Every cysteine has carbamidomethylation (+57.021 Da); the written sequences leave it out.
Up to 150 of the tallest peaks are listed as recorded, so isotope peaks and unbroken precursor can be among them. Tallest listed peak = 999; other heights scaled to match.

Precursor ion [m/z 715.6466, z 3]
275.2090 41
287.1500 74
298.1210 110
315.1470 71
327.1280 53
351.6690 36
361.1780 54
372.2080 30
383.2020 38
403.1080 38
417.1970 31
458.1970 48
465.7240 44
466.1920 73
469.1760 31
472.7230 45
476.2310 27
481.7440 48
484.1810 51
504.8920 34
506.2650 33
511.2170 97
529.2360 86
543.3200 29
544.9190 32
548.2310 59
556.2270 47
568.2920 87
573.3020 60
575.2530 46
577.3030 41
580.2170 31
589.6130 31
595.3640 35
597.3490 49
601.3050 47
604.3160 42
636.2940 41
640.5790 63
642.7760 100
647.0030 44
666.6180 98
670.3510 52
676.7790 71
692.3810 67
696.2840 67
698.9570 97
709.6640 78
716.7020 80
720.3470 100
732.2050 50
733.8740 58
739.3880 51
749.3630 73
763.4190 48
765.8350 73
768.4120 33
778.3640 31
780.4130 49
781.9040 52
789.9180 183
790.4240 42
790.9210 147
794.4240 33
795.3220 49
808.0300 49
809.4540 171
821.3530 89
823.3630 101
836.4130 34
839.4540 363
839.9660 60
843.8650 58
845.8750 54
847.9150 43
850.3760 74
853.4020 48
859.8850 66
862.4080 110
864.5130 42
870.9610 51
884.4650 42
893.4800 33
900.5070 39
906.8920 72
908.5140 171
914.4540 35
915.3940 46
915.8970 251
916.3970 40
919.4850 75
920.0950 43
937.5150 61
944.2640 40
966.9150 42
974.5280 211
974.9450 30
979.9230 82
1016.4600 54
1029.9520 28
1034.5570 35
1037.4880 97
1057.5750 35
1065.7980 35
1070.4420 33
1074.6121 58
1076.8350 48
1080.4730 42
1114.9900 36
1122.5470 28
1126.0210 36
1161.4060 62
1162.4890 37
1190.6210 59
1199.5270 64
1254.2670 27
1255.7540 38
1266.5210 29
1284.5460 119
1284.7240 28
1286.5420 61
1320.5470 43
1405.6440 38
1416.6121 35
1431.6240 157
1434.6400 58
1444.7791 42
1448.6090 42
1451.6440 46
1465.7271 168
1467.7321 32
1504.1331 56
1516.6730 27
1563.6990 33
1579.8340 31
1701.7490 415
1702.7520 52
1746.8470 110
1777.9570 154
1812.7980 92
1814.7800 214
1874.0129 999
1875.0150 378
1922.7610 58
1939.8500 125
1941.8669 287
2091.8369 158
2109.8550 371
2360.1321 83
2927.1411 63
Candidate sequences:
  WQEGNVFSCSVMHEALHN - 0.90
Formula: C92H133N27O29S2; Share of listed intensity explained: 18%; Cleavages seen: 9 of 17; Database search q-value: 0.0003; Protein match: Immunoglobulin heavy constant gamma 4 (IGHG4, P01861); Residues: 297-314; Organism: Homo sapiens; Specificity: one end was not made by the enzyme
Matched peaks:
* 1701.7490 = y15
* 915.8970 = y16^2
* 1431.6240 = y12
* 1284.5460 = y11
* 298.1210 = b2-NH3
* 642.7760 = y11^2
* 720.3470 = y6
* 1037.4880 = y9
* 1812.7980 = y16-H2O
* 979.9230 = y17^2
* 287.1500 = a2
* 765.8350 = y13^2
* 906.8920 = y16-H2O^2
* 315.1470 = b2
* 1702.7520 = y15 isotope
* 484.1810 = b4-NH3
* 916.3970 = y16^2 isotope
* 383.2020 = y3
* 351.6690 = y6-H2O^2
* 417.1970 = y7-H2O^2
* 1266.5210 = y11-H2O

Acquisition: Source organism: Homo sapiens. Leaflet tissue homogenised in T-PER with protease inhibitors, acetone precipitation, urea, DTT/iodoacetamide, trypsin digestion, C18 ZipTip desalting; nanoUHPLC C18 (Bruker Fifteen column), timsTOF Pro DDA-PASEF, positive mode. Protease: trypsin.